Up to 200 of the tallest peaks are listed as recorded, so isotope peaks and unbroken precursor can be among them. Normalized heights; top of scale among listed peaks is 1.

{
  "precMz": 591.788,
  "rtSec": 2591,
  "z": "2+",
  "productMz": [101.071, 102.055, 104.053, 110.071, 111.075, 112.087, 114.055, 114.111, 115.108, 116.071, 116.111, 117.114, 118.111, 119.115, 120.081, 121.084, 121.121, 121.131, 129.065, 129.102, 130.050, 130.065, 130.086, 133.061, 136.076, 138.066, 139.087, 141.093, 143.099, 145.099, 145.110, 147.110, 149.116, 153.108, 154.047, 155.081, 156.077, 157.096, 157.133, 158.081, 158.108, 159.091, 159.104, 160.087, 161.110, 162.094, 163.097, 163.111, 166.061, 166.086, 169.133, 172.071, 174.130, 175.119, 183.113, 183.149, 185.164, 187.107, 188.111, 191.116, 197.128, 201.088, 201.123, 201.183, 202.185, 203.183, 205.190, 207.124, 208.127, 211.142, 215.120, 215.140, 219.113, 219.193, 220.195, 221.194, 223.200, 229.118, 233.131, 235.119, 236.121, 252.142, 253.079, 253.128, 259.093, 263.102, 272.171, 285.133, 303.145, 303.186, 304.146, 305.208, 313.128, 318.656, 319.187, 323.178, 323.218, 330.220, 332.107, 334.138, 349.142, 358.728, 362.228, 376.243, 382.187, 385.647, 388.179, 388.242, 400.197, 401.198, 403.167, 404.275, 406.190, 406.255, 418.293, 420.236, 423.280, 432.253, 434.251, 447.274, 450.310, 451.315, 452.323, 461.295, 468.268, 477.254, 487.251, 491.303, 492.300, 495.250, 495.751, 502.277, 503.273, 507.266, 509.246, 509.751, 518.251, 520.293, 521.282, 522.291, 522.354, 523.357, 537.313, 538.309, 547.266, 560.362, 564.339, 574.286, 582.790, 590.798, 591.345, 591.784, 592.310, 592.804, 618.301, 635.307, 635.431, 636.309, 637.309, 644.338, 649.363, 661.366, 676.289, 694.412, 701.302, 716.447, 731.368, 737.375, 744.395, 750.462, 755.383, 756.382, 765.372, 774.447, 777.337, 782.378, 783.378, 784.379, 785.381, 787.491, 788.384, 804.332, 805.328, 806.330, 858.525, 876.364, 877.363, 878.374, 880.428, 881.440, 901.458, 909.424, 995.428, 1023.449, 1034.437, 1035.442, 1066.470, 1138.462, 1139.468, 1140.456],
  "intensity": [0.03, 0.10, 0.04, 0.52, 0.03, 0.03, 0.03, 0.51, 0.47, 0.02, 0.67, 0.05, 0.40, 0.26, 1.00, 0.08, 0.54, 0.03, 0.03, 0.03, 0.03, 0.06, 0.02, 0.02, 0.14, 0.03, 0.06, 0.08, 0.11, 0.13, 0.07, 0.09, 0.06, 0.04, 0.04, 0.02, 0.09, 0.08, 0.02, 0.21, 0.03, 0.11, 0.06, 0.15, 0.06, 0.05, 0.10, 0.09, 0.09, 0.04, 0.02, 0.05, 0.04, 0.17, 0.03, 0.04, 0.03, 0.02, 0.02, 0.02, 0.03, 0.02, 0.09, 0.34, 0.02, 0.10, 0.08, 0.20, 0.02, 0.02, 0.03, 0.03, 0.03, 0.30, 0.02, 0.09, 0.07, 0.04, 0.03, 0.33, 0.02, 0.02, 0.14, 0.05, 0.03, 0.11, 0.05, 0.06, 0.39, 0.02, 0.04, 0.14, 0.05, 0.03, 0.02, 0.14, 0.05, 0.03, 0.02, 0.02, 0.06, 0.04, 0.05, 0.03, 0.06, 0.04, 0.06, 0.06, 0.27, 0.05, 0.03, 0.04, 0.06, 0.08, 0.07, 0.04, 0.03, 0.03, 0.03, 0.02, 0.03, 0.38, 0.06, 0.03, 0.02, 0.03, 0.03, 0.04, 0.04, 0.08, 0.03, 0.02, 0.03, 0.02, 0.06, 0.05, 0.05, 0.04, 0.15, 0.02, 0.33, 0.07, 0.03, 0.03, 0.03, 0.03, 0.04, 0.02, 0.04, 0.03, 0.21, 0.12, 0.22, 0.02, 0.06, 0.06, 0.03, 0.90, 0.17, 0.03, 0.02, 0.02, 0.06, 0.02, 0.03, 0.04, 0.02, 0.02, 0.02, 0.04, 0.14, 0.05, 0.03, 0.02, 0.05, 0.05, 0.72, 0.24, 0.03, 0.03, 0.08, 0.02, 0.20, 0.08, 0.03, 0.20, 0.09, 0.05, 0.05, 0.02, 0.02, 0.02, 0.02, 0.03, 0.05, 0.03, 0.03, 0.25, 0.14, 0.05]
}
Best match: [iTRAQ8plex]-TDDFPHF
Probability correct: 98%
Other contenders: none
Chemical formula: C48[13C]7H75N12[15N]O16
Calculated monoisotopic mass: 1181.5660 Da
Explained intensity: 39%
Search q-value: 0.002
Protein: VCBS repeat-containing protein (C7M84_000906, A0A423TV85)
Neutral mass: 1181.561 Da
Termini: one end was not made by the enzyme
Order not shown by the fragments: none
Assignments: 636.309 (b3); 783.378 (b4); 116.111 (tag reporter); 121.121 (tag reporter); 110.071 (H immonium); 114.111 (tag reporter); 115.108 (tag reporter); 118.111 (tag reporter); 303.145 (y2); 400.197 (y3); 119.115 (tag reporter); 784.379 (b4 M+1); 637.309 (b3 M+1); 521.282 (b2); 305.208 (tag ion); 755.383 (a4); 591.784 (precursor^2); 406.255 (b1); 285.133 (y2-18); 382.187 (y3-18); 509.246 (b6^2); 618.301 (b3-18); 509.751 (b6^2 M+1); 880.428 (b5); 401.198 (y3 M+1); 756.382 (a4 M+1); 117.114 (tag reporter); 304.146 (y2 M+1); 166.086 (y1); 111.075 (H immonium M+1); 503.273 (b2-18); 785.381 (b4 M+2); 547.266 (y4); 765.372 (b4-18)

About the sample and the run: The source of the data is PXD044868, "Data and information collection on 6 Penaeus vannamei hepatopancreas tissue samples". Species of origin: Penaeus vannamei. Sample conditions: material: hepatopancreas; treatment: white spot syndrome virus infection; time: 12 h post infection. Digested with trypsin. Data were collected on Q Exactive HF.